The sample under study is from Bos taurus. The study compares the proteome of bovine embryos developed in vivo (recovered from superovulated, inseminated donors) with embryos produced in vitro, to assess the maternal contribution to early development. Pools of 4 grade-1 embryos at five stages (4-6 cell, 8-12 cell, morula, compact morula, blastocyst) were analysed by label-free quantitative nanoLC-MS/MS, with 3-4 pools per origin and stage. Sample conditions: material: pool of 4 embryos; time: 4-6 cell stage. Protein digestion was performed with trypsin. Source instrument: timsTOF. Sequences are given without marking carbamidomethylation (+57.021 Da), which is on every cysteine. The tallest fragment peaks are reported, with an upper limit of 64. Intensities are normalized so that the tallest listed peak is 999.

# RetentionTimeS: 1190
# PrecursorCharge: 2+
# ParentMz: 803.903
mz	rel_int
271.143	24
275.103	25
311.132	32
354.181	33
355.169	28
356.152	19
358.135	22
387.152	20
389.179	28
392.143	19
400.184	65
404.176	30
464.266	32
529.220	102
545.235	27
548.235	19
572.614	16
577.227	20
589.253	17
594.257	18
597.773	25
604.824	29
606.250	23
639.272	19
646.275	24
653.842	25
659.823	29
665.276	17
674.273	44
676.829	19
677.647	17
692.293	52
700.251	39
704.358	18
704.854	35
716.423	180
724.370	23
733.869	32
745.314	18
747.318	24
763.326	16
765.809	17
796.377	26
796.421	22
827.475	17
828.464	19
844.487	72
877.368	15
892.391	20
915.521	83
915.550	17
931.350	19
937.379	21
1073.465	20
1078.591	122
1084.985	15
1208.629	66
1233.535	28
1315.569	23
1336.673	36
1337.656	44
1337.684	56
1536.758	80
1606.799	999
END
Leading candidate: AAGAEEYAQQDVVKK (prob. 99%)
Bond coverage: 8 of 14; Neutral mass: 1605.791 Da
Identified fragments: 271.143 -> b4+, 387.152 -> int GAEE, 400.184 -> b5+, 529.220 -> b6+, 659.823 -> y11-H2O++, 674.273 -> b7-H2O+, 692.293 -> b7+, 704.358 -> y12++, 716.423 -> y6+, 724.370 -> y13-NH3++, 745.314 -> b8-H2O+, 763.326 -> b8+, 827.475 -> y7-NH3+, 844.487 -> y7+, 915.521 -> y8+, 1078.591 -> y9+, 1233.535 -> b12+, 1315.569 -> b13-NH3+, 1336.673 -> y11+, 1337.684 -> y11+ isotope, 1606.799 -> precursor+